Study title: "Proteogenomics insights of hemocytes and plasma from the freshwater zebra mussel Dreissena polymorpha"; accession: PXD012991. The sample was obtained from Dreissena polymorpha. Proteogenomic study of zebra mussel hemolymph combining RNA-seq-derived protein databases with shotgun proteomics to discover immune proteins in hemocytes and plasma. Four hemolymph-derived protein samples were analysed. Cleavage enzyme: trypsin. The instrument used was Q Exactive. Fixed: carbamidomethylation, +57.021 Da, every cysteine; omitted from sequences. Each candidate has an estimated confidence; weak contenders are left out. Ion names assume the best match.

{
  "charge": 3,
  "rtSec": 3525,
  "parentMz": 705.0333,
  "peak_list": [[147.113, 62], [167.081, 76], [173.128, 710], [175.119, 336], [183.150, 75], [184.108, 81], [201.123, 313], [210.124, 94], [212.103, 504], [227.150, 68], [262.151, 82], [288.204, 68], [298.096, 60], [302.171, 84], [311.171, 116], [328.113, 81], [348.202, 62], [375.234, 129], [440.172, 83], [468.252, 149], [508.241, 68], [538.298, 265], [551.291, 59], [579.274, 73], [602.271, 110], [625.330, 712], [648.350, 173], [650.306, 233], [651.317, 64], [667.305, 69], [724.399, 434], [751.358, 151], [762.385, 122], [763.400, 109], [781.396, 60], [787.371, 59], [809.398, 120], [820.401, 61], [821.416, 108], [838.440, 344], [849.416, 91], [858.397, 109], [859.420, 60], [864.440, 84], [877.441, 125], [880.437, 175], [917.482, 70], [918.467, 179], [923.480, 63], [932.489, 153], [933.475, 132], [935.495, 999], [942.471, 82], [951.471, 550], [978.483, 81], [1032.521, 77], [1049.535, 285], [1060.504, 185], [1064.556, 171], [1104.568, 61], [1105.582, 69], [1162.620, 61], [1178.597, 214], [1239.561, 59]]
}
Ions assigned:
- y1 +R, 175.12
- y2 +S, 262.15
- y3 +L, 375.23
- y4 +Y, 538.30
- y5 +S, 625.33
- y6 +V, 724.40
- y7 +N, 838.44
- y8 +P, 935.50
- y8++, 468.25
- y9 +N, 1049.54
- y10 +I, 1162.62
- b2 +SI, 201.12
- b3 +T, 302.17
- b7, 809.40
- b8 +A, 880.44
- b9 +A, 951.47
- b10 +I, 1064.56
- b11 +N, 1178.60
- y7-NH3, 821.42
- y8-H2O, 917.48
- y8-NH3, 918.47
- a2, 173.13
- a9, 923.48
- internal NP-CO, 184.11
- internal NP, 212.10
- internal HC, 298.10
- internal PNV, 311.17
- internal PLH, 348.20
- internal HCAA, 440.17
- internal PLHCA, 579.27
- internal PLHCAA, 650.31
Possible sequences:
1. SITPLHCAAINPNVSYLSR - 0.99
Mods: only the fixed ones
Chemical formula: C92H149N27O28S
Monoisotopic mass: 2112.0786 Da
Precursor mass error: -0.3 ppm
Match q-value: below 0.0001
Protein: Uncharacterized protein (DPMN_097163, A0A9D4LA25)
Species: Dreissena polymorpha
Observed mass: 2112.078 Da